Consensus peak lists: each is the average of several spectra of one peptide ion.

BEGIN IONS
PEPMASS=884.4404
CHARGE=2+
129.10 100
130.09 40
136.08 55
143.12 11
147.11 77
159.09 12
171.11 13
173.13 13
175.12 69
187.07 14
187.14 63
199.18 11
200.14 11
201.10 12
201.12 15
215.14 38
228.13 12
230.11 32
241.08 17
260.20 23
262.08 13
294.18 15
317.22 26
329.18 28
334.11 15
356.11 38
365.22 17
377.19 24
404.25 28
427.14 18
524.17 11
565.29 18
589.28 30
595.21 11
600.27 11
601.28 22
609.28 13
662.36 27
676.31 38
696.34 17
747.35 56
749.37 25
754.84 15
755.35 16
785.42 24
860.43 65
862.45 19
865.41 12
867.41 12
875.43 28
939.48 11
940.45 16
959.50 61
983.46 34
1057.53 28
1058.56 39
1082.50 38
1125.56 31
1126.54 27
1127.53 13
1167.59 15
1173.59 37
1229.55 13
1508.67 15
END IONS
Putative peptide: PMTDRPGLDFSFSGLK, probability 99%
Share of listed intensity explained: 31%
Backbone bonds with an ion: 9 of 15
Protein: tRNA N6-adenosine threonylcarbamoyltransferase (tsaD, P05852)
Species: Escherichia coli
Marked peaks:
147.11  y1
260.20  y2
317.22  y3
404.25  y4
785.42  y7
1167.59  y11
662.36  y12²⁺
601.28  b5
755.35  b7
983.46  b9
609.28  b11²⁺
1508.67  b14
754.84  b14²⁺
129.10  y1-H2O
130.09  y1-NH3
600.27  b11-H2O²⁺
201.10  a2
875.43  precursor-H2O²⁺

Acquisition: The sample originates from Escherichia coli. Tandem mass spectra were obtained by HCD.